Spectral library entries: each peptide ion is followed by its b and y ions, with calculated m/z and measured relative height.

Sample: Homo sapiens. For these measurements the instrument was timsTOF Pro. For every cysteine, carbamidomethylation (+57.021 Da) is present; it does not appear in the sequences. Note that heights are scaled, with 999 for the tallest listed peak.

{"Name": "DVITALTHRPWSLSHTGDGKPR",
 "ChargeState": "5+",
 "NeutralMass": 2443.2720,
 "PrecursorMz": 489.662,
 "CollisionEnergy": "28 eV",
 "msms": [[272.172, 496, "y2"], [328.187, 68, "b3"], [434.225, 645, "y8++"], [457.288, 707, "y4"], [477.741, 739, "y9++"], [572.315, 453, "y5"], [629.337, 999, "y6"], [719.365, 304, "y13++"], [730.384, 881, "y7"], [865.945, 670, "y15++"], [867.443, 329, "y8"], [908.479, 379, "b16++"], [916.469, 422, "y16++"], [954.475, 155, "y9"], [973.011, 323, "y17++"], [1067.559, 329, "y10"]]}

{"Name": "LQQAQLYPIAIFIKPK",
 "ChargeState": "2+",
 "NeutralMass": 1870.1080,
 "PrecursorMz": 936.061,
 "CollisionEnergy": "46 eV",
 "msms": [[244.166, 171, "y2"], [370.208, 650, "b3"], [372.261, 690, "y3"], [441.246, 999, "b4"], [485.345, 569, "y4"], [569.304, 471, "b5"], [632.413, 455, "y5"], [682.388, 487, "b6"], [745.497, 341, "y6"], [816.534, 382, "y7"], [845.452, 617, "b7"], [1026.671, 536, "y9"], [1189.734, 81, "y10"], [1302.818, 414, "y11"]]}

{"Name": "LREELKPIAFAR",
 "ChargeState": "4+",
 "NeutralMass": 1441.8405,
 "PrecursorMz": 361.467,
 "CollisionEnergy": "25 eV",
 "msms": [[393.224, 711, "y3"], [399.235, 408, "b3"], [433.758, 448, "b7++"], [464.262, 431, "y4"], [528.278, 248, "b4"], [577.346, 999, "y5"], [641.362, 551, "b5"], [674.398, 304, "y6"], [769.457, 503, "b6"]]}

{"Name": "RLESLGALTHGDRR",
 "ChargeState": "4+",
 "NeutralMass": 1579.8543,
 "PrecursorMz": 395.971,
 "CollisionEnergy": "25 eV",
 "msms": [[270.192, 491, "b2"], [331.220, 508, "y2"], [371.191, 966, "y6++"], [399.235, 974, "b3"], [427.733, 400, "y7++"], [446.247, 325, "y3"], [463.252, 308, "y8++"], [471.274, 599, "b9++"], [486.267, 999, "b4"], [491.762, 758, "y9++"], [503.268, 416, "y4"], [548.305, 882, "y10++"], [591.821, 674, "y11++"], [599.351, 416, "b5"], [656.342, 200, "y12++"], [656.373, 441, "b6"], [741.375, 441, "y6"], [854.459, 558, "y7"]]}

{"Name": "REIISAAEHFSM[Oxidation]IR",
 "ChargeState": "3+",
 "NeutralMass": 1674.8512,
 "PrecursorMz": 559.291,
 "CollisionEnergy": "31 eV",
 "msms": [[286.151, 969, "b2"], [288.203, 726, "y2"], [399.235, 222, "b3"], [403.703, 848, "y6++"], [435.238, 202, "y3"], [504.267, 596, "b9++"], [512.319, 333, "b4"], [522.270, 999, "y4"], [577.801, 696, "b10++"], [599.351, 596, "b5"], [621.317, 616, "b11++"], [669.339, 515, "y5"], [670.388, 747, "b6"], [741.425, 949, "b7"], [806.398, 555, "y6"], [870.468, 484, "b8"], [935.440, 252, "y7"], [1006.477, 111, "y8"]]}

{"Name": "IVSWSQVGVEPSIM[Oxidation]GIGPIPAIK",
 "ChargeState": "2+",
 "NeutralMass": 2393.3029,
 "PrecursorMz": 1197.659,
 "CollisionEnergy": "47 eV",
 "msms": [[213.160, 291, "b2"], [300.192, 452, "b3"], [331.234, 237, "y3"], [428.287, 651, "y4"], [486.271, 222, "b4"], [541.371, 42, "y5"], [638.424, 341, "y6"], [695.445, 999, "y7"], [701.362, 387, "b6"], [800.430, 704, "b7"], [808.529, 88, "y8"], [857.452, 260, "b8"], [865.551, 268, "y9"], [956.520, 142, "b9"], [1012.586, 237, "y10"], [1085.563, 157, "b10"], [1125.670, 88, "y11"], [1269.647, 119, "b12"], [1309.755, 42, "y13"], [1382.731, 92, "b13"], [1438.797, 184, "y14"], [1529.767, 92, "b14"], [1537.866, 142, "y15"], [1594.887, 38, "y16"], [1693.956, 46, "y17"], [1699.872, 134, "b16"]]}

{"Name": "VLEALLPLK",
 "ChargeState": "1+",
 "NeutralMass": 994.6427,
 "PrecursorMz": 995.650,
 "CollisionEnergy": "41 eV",
 "msms": [[213.160, 598, "b2"], [342.202, 467, "b3"], [357.250, 737, "y3"], [413.239, 581, "b4"], [470.334, 500, "y4"], [526.324, 999, "b5"], [583.418, 82, "y5"], [639.408, 729, "b6"], [654.455, 442, "y6"], [736.460, 352, "b7"], [783.497, 385, "y7"], [849.544, 401, "b8"], [896.582, 336, "y8"]]}

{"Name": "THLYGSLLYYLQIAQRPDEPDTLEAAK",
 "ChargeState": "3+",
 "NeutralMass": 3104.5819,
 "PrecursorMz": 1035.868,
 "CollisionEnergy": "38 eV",
 "msms": [[239.114, 359, "b2"], [289.187, 155, "y3"], [352.198, 999, "b3"], [515.261, 441, "b4"], [524.777, 189, "b9++"], [572.283, 209, "b5"], [606.308, 252, "b10++"], [659.315, 160, "b6"], [772.399, 165, "b7"], [827.426, 68, "y15++"], [844.441, 184, "y8"], [885.483, 116, "b8"], [961.020, 102, "b16++"], [1029.529, 194, "y18++"], [1067.060, 209, "b18++"], [1111.060, 228, "y19++"], [1131.581, 271, "b19++"], [1167.602, 204, "y20++"], [1185.563, 112, "y11"], [1211.609, 306, "b10"], [1237.621, 97, "b21++"], [1267.661, 325, "y22++"], [1296.171, 247, "y23++"], [1377.703, 179, "y24++"], [1434.245, 179, "y25++"]]}